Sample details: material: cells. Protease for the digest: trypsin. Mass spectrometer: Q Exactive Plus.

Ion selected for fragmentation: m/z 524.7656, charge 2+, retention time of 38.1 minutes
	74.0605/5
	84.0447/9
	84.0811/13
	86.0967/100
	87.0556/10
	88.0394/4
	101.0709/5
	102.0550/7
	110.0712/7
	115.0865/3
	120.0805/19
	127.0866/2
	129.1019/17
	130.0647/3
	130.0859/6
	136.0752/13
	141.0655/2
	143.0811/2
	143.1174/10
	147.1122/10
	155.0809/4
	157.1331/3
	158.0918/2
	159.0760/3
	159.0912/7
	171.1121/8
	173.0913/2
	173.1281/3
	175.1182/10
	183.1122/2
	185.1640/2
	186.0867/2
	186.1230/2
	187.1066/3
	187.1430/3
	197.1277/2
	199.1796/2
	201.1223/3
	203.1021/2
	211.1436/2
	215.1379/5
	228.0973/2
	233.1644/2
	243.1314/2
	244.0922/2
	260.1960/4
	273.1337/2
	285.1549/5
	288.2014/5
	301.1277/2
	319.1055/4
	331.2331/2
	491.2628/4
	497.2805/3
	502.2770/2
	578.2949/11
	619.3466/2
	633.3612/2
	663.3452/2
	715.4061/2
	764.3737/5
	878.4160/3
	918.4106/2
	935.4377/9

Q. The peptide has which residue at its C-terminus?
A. K, that is, lysine.

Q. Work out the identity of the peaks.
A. y1+ at 147.11, y2+ at 260.20, y3+ at 331.23, y4+ at 491.26, y5+ at 578.29, y6+ at 764.37, y7+ at 878.42, y8+ at 935.44, b2+ at 171.11, b3+ at 285.15, y1-H2O+ at 129.10, y1-NH3+ at 130.09, y8-NH3+ at 918.41, a2+ at 143.12, internal NW-CO at 273.13, internal NW at 301.13, internal SC(cam)A at 319.11, Imm-K-NH3 at 84.08, Imm-L/I at 86.10, Imm-N at 87.06, Imm-W at 159.09

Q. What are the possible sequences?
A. LGNWSC(cam)ALK
ID confidence: very strong, 99%
Close rivals: none

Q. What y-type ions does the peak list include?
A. y1, y2, y3, y4, y5, y6, y7 and y8.

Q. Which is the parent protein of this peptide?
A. Valine--tRNA ligase, mitochondrial (PHATRDRAFT_43016, B7FQC5), residues 257 to 265.